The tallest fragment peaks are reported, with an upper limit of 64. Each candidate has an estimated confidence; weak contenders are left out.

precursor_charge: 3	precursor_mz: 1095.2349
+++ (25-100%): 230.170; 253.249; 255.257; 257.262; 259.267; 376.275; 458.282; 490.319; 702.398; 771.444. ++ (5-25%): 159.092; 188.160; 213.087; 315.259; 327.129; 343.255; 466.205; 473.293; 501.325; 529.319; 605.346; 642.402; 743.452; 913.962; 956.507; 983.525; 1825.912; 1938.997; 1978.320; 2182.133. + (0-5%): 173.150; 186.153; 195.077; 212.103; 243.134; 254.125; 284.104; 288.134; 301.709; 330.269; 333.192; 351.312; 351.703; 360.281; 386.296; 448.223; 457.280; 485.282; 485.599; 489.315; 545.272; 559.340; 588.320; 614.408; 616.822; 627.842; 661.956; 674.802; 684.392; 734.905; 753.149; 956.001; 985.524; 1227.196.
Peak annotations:
  376.275 y1 +K[TMT6plex]
  490.319 y2 +N
  605.346 y3 +N[Deamidated]
  702.398 y4 +P
  351.703 y4 2+
  343.255 b1 +[TMT6plex]-L
  458.282 b2 +D
  529.319 b3 +A
  642.402 b4 +L
  771.444 b5 +E
  983.525 b7 +PD
  1825.912 b15
  1938.997 b16 +L
  473.293 y2-NH3
  588.320 y3-NH3
  684.392 y4-H2O
  315.259 a1
  501.325 a3
  614.408 a4
  743.452 a5
  212.103 int NP
  213.087 int PD
  243.134 int LE
  288.134 int TW
  327.129 int PDN
  159.092 immonium W
  230.170 cleaved tag
Likeliest peptide: [TMT6plex]-LDALEPDNRIESEGGLIETWNPN[Deamidated]NK[TMT6plex]
Confidence: 40%
Next best: something unlisted 60%
Neutral mass: 3282.683 Da

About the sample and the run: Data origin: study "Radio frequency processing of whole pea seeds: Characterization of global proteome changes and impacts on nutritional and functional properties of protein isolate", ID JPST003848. Taxon: Lathyrus oleraceus subsp. oleraceus. Sample details: material: seed protein isolate. Cleaved with trypsin. The mass spectrometer used for acquisition was Q Exactive.